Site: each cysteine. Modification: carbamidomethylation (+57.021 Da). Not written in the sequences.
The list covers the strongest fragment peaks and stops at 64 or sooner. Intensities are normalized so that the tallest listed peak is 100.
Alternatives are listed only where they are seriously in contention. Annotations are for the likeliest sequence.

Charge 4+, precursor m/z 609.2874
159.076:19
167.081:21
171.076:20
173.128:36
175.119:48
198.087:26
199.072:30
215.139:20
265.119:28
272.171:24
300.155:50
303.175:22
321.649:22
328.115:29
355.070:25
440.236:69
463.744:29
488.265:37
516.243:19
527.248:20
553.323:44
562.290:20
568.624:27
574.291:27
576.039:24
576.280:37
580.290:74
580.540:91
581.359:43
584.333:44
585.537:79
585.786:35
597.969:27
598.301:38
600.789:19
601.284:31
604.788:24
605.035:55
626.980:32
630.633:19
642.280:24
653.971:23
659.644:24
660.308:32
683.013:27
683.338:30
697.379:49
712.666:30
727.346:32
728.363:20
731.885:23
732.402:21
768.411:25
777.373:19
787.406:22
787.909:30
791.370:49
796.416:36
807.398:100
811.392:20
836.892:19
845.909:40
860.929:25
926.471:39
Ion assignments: 175.119 = y1 | 303.175 = y2 | 440.236 = y3 | 553.323 = y4 | 768.411 = y6 | 926.471 = y8 | 463.744 = y8++ | 584.333 = y10++ | 697.379 = y12++ | 630.633 = y16+++ | 659.644 = y17+++ | 731.885 = y13-H3PO4++ | 796.416 = y14-H3PO4++ | 836.892 = y14-NH3++ | 860.929 = y15-H3PO4++ | 198.087 = b2-H2O | 199.072 = b2-NH3 | 328.115 = b3-NH3 | 527.248 = b5-H2O | 604.788 = precursor-H2O++++ | 605.035 = precursor-NH3++++
Interpretation: QSELSAEES(ph)PEKLGTSQLHQR - secure
Modifications: phosphorylation on S9
Elemental formula: C97H161N30O41P
Calculated mass: 2433.1173 Da
Share of listed intensity explained: 33%
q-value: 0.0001
Source protein: Coiled-coil domain-containing protein 93 (Ccdc93, Q7TQK5)
Location: 297-317
Taxon: Mus musculus

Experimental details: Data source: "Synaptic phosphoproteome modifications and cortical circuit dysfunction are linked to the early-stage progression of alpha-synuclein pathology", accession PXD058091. Sample species: Mus musculus. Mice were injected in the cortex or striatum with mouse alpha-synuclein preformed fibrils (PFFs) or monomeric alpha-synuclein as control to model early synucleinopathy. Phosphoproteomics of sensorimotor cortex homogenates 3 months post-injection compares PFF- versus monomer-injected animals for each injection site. Sample details: strain: C57; material: sensorimotor cortex homogenate; treatment: monomeric alpha-synuclein (control); time: 3 months post-injection; extract: phosphopeptide enrichment (PolyMAC). Cleaved with trypsin. Mass spectrometer: Orbitrap Fusion Lumos. Fragmentation method: HCD.